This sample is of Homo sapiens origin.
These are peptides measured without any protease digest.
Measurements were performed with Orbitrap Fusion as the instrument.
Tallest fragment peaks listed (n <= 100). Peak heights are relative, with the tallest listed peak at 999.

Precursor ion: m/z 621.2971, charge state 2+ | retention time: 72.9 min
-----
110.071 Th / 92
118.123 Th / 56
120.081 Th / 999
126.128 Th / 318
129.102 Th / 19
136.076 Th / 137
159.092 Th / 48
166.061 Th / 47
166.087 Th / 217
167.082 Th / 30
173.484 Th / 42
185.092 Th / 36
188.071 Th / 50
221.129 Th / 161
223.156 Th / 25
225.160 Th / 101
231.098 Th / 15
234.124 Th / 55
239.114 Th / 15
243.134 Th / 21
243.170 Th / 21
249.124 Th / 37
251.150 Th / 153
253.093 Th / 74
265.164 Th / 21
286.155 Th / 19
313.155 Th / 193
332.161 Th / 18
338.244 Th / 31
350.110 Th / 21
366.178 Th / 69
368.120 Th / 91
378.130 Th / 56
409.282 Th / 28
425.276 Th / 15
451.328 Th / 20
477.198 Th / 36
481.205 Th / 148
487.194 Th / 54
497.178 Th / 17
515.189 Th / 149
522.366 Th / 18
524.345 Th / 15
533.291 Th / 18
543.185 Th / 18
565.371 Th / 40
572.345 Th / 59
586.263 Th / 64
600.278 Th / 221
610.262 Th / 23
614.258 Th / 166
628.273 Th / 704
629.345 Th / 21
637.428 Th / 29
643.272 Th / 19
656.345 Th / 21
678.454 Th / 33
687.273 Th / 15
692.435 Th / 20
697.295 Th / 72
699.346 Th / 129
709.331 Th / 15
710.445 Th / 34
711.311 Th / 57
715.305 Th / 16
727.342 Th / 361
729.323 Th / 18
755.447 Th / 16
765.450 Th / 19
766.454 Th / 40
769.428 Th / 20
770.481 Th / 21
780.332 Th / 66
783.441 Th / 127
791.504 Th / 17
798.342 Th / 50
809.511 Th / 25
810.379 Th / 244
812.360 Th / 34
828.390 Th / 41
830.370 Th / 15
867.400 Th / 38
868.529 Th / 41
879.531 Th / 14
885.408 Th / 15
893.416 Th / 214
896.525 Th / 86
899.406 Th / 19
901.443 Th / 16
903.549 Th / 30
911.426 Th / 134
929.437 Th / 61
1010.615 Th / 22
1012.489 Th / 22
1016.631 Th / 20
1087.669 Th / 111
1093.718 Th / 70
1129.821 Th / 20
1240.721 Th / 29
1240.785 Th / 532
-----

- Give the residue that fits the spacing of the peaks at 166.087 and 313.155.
  Measured gap 147.068 versus residue mass 147.068: a match to phenylalanine (F).

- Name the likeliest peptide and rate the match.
  1) IHDDFVTTFF	very high

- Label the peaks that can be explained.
  imm F (120.081); b5 (628.273); b6 (727.342); b7-H2O (810.379); a5 (600.278); y1 (166.087); y2 (313.155); internal TF-CO (221.129); b2 (251.150); internal HDDF (515.189); b4 (481.205); b8-H2O (911.426); a6 (699.346); imm H (110.071); internal HDD (368.120); internal HD (253.093); b3 (366.178); b8 (929.437); internal DDF (378.130); b7 (828.390); internal TF (249.124); internal DDFV (477.198); a2 (223.156); b5-H2O (610.262); a8 (901.443); b6-H2O (709.331)

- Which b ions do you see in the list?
  b2, b3, b4, b5, b6, b7 and b8.